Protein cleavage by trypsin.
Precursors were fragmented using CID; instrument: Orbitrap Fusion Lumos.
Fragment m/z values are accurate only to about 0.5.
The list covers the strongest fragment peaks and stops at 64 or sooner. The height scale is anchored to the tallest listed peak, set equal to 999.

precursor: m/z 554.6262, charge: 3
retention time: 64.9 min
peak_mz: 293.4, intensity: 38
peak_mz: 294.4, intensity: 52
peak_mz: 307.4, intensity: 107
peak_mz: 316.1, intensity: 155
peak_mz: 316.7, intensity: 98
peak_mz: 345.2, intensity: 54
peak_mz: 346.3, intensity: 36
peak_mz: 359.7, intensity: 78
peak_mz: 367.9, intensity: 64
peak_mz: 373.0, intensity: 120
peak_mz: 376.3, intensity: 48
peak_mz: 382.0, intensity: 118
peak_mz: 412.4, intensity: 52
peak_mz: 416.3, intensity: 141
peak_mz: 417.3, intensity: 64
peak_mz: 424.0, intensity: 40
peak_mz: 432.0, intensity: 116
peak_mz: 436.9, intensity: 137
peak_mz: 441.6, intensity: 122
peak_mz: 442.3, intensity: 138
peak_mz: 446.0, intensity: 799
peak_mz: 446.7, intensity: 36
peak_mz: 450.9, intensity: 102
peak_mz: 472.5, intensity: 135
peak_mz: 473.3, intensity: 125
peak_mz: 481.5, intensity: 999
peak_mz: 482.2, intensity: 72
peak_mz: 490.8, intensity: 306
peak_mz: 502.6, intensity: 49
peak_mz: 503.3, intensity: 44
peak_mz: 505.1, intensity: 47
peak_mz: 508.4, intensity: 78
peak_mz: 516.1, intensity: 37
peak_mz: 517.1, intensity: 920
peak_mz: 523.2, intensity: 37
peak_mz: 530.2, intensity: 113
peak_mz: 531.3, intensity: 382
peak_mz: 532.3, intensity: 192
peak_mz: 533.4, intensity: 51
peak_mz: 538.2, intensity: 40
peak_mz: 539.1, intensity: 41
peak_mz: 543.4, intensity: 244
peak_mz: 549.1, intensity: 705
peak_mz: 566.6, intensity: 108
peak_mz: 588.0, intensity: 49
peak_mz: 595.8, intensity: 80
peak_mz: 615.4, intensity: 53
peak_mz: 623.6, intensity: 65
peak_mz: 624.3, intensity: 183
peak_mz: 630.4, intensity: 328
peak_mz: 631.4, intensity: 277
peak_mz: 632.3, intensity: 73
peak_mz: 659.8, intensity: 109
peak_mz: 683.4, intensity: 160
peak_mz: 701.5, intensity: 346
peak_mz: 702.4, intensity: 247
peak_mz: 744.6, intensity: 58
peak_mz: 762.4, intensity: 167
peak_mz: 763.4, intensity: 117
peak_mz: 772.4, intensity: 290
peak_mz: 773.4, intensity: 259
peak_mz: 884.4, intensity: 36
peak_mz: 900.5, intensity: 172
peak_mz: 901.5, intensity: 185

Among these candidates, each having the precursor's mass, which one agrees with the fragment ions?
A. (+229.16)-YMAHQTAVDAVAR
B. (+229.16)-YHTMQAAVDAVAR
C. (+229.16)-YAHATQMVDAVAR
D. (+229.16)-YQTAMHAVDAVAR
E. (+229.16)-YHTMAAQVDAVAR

(B)

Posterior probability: 99%
Annotation:
y6(2+) or b3(2+)	316.1
y3	345.2
b4(2+)	382.0
y4	416.3
b5(2+)	446.0
y9(2+)	450.9
b6(2+)	481.5
b7(2+)	517.1
b2	530.2
y5	531.3
b8(2+) or y11(2+)	566.6
y6	630.4
b10(2+)	659.8
y7-18	683.4
y7	701.5
b4	762.4
y8	772.4
y9	900.5